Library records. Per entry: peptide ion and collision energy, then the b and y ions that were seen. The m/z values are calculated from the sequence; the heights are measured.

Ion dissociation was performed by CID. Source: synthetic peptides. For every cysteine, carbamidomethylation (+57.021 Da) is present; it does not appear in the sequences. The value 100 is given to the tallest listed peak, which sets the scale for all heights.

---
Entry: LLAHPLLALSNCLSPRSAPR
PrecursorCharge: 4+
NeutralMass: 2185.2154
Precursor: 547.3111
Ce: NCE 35
moz: [175.119, 215.624, 227.175, 228.470, 272.172, 298.213, 323.208, 342.201, 343.209, 348.519, 379.750, 385.717, 386.533, 415.268, 415.544, 430.241, 435.271, 442.259, 453.238, 471.810, 476.917, 514.612, 515.326, 522.274, 532.324, 552.307, 572.348, 579.296, 584.658, 586.342, 615.345, 622.812, 630.344, 645.408, 652.363, 654.023, 671.375, 679.354, 683.395, 691.718, 708.905, 714.872, 752.421, 758.492, 770.427, 771.414, 800.948, 827.956, 829.529, 876.483, 883.511, 942.614, 945.012, 980.531]
rel_int: [3, 2, 10, 2, 3, 4, 1, 9, 4, 4, 10, 17, 14, 32, 28, 3, 6, 24, 40, 66, 15, 11, 47, 26, 33, 2, 11, 52, 7, 5, 9, 98, 5, 13, 16, 100, 13, 44, 5, 21, 17, 31, 7, 14, 5, 13, 1, 2, 38, 8, 2, 8, 2, 2]
ann: ["y1", "y4++", "b2", "y6+++", "y2", "b3", "b6++", "y6++", "y3", "y9+++", "b7++", "y7++", "y10+++", "b8++", "y11+++", "y4", "b4", "y8++", "y12+++", "b9++", "y13+++", "y14+++", "b10++", "y9++", "b5", "y15+++", "b11++", "y10++", "y16+++", "y5", "b17+++", "y11++", "y17+++", "b6", "b12++", "y18+++", "b19+++", "y12++", "y6", "y19+++", "b13++", "y13++", "b14++", "b7", "y7", "y14++", "b15++", "y15++", "b8", "y16++", "y8", "b9", "y17++", "y18++"]

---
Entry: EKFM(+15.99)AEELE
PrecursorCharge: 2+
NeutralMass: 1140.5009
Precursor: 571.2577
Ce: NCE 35
moz: [258.145, 261.145, 312.147, 376.668, 390.187, 405.213, 441.189, 497.731, 506.736, 519.230, 552.249, 590.267, 623.286, 737.302, 752.328, 881.371, 884.371, 994.455]
rel_int: [4, 56, 2, 6, 39, 6, 11, 63, 11, 28, 50, 33, 24, 20, 39, 59, 46, 100]
ann: ["b2", "y2", "b5++", "b6++", "y3", "b3", "b7++", "b8++", "y8++", "y4", "b4", "y5", "b5", "y6", "b6", "b7", "y7", "b8"]

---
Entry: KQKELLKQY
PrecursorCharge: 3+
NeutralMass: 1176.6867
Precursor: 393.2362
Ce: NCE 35
moz: [182.081, 257.161, 276.163, 310.140, 314.195, 332.705, 370.737, 385.256, 434.784, 438.235, 461.274, 498.814, 514.298, 525.303, 551.319, 664.403, 740.466]
rel_int: [47, 9, 6, 12, 12, 19, 19, 31, 19, 28, 9, 100, 6, 50, 38, 9, 3]
ann: ["y1", "b2", "y4++", "y2", "b5++", "y5++", "b6++", "b3", "b7++", "y3", "y7++", "b8++", "b4", "y8++", "y4", "y5", "b6"]

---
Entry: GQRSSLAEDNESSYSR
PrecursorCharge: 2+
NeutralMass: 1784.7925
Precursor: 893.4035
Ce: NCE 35
moz: [342.188, 425.214, 429.220, 512.246, 516.253, 594.268, 599.278, 629.337, 700.374, 728.321, 800.864, 806.348, 829.416, 842.364, 864.893, 944.443, 957.391, 1058.486, 1086.433, 1157.471, 1187.529, 1270.555, 1274.561, 1357.587, 1361.593, 1444.619, 1524.656, 1611.688]
rel_int: [3, 2, 2, 2, 2, 1, 28, 4, 5, 3, 6, 1, 25, 100, 2, 98, 22, 4, 12, 16, 25, 6, 3, 9, 4, 17, 3, 4]
ann: ["b3", "y3", "b4", "y4", "b5", "b11++", "y5", "b6", "b7", "y6", "y14++", "b15++", "b8", "y7", "y15++", "b9", "y8", "b10", "y9", "y10", "b11", "y11", "b12", "y12", "b13", "y13", "b14", "b15"]

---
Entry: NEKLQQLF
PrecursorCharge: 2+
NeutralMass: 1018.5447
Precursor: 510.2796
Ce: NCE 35
moz: [166.086, 244.093, 279.170, 371.198, 372.188, 407.229, 427.740, 453.258, 485.272, 535.287, 613.330, 648.372, 741.389, 776.466, 854.473, 905.509]
rel_int: [11, 9, 15, 18, 9, 14, 100, 3, 12, 6, 23, 8, 40, 22, 35, 1]
ann: ["y1", "b2", "y2", "b6++", "b3", "y3", "b7++", "y7++", "b4", "y4", "b5", "y5", "b6", "y6", "b7", "y7"]

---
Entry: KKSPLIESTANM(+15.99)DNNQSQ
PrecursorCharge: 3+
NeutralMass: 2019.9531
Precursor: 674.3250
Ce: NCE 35
moz: [234.108, 334.229, 344.229, 398.750, 442.266, 492.790, 528.308, 554.366, 585.330, 590.253, 658.848, 667.450, 705.280, 716.361, 773.383, 796.493, 830.404, 894.433, 937.949, 966.358, 1037.395, 1225.475]
rel_int: [6, 2, 1, 4, 1, 3, 6, 5, 3, 2, 5, 4, 1, 4, 4, 2, 12, 75, 100, 3, 1, 2]
ann: ["y2", "b6++", "b3", "b7++", "b8++", "b9++", "b10++", "b5", "b11++", "y5", "b12++", "b6", "y6", "b13++", "b14++", "b7", "b15++", "b16++", "b17++", "y8", "y9", "y11"]